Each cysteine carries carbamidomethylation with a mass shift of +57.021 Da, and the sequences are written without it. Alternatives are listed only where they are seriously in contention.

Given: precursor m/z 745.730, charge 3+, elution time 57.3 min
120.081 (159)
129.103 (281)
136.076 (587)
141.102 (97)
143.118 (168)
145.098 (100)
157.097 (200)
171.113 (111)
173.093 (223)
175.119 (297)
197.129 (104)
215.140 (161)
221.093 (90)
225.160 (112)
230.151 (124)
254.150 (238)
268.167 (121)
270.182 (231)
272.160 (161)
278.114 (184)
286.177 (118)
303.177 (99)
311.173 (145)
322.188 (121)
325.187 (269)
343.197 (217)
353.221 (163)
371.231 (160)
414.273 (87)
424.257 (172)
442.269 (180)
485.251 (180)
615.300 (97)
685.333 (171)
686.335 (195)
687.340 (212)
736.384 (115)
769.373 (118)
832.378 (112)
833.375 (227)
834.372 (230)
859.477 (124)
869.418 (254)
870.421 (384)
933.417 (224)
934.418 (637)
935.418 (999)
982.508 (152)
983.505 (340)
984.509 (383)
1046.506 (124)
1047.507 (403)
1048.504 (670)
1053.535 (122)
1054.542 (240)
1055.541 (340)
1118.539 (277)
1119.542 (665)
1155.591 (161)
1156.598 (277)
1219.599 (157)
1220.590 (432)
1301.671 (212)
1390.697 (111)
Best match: YNAGISVTKPDACLSIILGDK
Assignment confidence: low
Fragment assignments:
129.10 y1-18
136.08 Y immonium
278.11 b2
687.34 b7-18
1301.67 y12

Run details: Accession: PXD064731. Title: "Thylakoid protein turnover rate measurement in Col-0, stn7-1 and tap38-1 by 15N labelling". Species: Arabidopsis thaliana. Experimental condition: strain: Col-0; genotype: wild type; treatment: 15N metabolic labelling. Peptides were generated by digestion with trypsin. Acquired on Orbitrap Exploris 240 with HCD.